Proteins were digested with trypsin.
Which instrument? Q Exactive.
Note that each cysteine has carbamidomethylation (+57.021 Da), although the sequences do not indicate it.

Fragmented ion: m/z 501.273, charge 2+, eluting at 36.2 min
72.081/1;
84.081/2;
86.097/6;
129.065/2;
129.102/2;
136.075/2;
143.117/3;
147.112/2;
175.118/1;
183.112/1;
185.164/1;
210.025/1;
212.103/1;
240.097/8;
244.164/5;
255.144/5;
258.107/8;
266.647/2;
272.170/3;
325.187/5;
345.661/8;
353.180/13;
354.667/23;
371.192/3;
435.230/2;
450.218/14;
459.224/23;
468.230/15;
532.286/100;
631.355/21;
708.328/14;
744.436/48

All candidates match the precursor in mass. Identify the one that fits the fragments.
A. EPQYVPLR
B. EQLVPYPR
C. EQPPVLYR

Final answer: B, EQLVPYPR. Tally of matched b and y ions: 1 for A, 9 for B and 3 for C.

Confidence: 99%
Assignments: 72.081 -> imm. V, 86.097 -> imm. L/I, 136.075 -> imm. Y, 175.118 -> y1+, 240.097 -> b2-H2O+, 255.144 -> y2-NH3+, 258.107 -> b2+, 266.647 -> y4++, 272.170 -> y2+, 353.180 -> b3-H2O+, 371.192 -> b3+, 435.230 -> y3+, 532.286 -> y4+, 631.355 -> y5+, 744.436 -> y6+